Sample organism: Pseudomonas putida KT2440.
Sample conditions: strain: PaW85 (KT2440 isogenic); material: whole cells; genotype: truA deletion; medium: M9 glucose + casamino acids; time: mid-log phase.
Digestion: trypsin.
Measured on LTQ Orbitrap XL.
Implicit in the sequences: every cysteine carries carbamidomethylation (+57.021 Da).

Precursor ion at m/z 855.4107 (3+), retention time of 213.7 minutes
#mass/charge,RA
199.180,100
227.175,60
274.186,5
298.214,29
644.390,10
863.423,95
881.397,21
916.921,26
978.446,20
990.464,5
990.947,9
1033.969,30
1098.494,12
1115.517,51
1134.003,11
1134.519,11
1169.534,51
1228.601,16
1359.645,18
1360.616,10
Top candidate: LIAAESFAGMDVMIHDPSEFEVR [0.99]
Mods: none
Elemental formula: C113H174N28O36S2
Explained intensity: 93%
Backbone bonds with an ion: 13 of 22
Organism: Pseudomonas putida
Observed mass: 2563.210 Da
Residues the ladder does not order: G9-V12, P17-E21, V22-R23
Ion assignments: 199.18: a2, 227.18: b2, 274.19: y2, 298.21: b3, 863.42: y7, 881.40: y15++, 916.92: y16++, 978.45: y8, 990.46: y17++, 1033.97: y18++, 1098.49: y19++, 1115.52: y9, 1134.00: y20++, 1169.53: y21++, 1228.60: y10, 1359.65: y11